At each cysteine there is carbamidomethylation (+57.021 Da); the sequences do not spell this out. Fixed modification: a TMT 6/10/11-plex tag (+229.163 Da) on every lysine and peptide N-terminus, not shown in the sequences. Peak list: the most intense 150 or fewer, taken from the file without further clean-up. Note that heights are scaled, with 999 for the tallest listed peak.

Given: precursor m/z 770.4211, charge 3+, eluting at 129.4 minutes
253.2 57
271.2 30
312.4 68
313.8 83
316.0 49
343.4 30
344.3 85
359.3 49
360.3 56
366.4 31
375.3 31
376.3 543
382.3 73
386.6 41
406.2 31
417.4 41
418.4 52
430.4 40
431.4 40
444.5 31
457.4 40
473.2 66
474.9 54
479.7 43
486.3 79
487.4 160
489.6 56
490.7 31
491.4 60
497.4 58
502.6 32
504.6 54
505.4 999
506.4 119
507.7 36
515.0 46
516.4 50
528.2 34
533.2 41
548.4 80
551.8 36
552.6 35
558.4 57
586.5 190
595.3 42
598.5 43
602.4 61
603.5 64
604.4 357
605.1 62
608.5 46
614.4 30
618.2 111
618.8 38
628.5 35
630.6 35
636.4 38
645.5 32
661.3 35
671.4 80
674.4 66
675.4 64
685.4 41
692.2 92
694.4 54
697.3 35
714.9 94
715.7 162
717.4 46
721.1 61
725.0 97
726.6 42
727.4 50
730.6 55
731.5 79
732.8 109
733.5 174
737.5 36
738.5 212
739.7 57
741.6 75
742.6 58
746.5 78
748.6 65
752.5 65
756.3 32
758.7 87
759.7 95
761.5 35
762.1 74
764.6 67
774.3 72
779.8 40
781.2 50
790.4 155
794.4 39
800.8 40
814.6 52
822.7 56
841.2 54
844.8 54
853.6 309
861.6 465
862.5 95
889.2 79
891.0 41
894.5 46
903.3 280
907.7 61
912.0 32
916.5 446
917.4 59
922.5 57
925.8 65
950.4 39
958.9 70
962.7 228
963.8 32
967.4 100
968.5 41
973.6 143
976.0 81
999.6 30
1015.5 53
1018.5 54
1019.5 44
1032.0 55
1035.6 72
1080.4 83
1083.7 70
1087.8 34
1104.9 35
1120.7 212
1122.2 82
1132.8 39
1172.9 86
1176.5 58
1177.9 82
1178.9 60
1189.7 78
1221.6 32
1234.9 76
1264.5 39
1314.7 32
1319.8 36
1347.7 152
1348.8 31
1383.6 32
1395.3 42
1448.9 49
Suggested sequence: NFGPTGIGFGGLTQQ(deam)VEK - very likely; else NFGPTGIGFGGLTQ(deam)QVEK - long shot
Molecular formula: C99[13C]8H167N23[15N]2O31; Calculated monoisotopic mass: 2308.2469 Da; Precursor error: -2.3 ppm; Matched intensity: 46%; Bond coverage: 15 of 17; From protein: Cysteine and glycine-rich protein 3 (Csrp3, P50462); Location: 175-192; Species: Mus musculus; Observed mass: 2308.241 Da; Order taken from the database: P4-T5, G6-I7
Assigned peaks, taking the likeliest candidate:
376.3 y1
505.4 y2
604.4 y3
733.5 y4
861.6 y5
962.7 y6
1132.8 y8
1189.7 y9
344.3 b1
491.4 b2
548.4 b3
746.5 b5
916.5 b7
973.6 b8
1120.7 b9
618.2 b11^2
1347.7 b12
1448.9 b13
725.0 b13^2
853.6 b15^2
903.3 b16^2
967.4 b17^2
487.4 y2-H2O or b8^2
586.5 y9-H2O^2 or y3-H2O
506.4 y2 M+1
862.5 y5 M+1
917.4 b7 M+1
963.8 y6 M+1
1348.8 b12 M+1

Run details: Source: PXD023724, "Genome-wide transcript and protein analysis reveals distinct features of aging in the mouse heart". Origin (species): Mus musculus. Sample conditions: strain: Diversity Outbred; material: heart; mixed in run: 10 mice of ages 6, 12 and 18 months, both sexes. Peptides were produced with trypsin as the protease. Data were collected with CID fragmentation on Orbitrap Fusion. Fragment masses are of low resolution, good to about 0.5 m/z.